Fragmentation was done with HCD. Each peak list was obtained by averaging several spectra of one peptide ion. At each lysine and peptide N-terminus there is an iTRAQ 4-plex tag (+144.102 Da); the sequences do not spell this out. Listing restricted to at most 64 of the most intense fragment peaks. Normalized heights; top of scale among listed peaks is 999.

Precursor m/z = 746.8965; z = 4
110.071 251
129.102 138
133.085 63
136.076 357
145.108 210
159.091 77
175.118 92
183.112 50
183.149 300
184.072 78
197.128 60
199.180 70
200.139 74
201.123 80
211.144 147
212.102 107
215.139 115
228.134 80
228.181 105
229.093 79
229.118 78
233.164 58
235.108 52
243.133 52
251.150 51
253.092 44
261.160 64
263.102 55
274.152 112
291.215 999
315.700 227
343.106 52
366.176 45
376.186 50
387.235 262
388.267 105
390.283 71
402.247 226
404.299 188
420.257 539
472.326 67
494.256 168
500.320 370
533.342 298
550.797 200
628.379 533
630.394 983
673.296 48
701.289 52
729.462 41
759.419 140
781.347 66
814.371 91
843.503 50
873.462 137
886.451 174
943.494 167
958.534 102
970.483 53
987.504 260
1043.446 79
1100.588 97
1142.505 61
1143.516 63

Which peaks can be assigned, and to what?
{"y1 +K": 291.215, "y2 +E": 420.257, "y3 +I": 533.342, "y4 +P": 630.394, "y4(2+)": 315.700, "y5 +V": 729.462, "y6 +N": 843.503, "y7 +D": 958.534, "y14(2+)": 886.451, "b1 +E": 274.152, "b2 +L": 387.235, "b3 +I": 500.320, "b4 +Q": 628.379, "b5 +M": 759.419, "b6 +N": 873.462, "b7 +N": 987.504, "b8 +L": 1100.588, "y2-18": 402.247, "b7-17": 970.483, "a3": 472.326, "internal PI-28": 183.149, "internal VP": 197.128, "internal NL-28": 200.139, "internal LD-28": 201.123, "internal PI": 211.144, "internal IE-28": 215.139, "internal NL": 228.134, "internal NN": 229.093, "internal LD": 229.118, "internal IF-28": 233.164, "internal FD-28": 235.108, "internal IE": 243.133, "internal HL": 251.150, "internal DH": 253.092, "internal IF": 261.160, "internal FD": 263.102, "internal DHL": 366.176, "internal IFD": 376.186, "imm H": 110.071, "tag ion": 145.108}

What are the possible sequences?
ELIQMNNLIFDVSDHLDNVPIEK
How sure: very high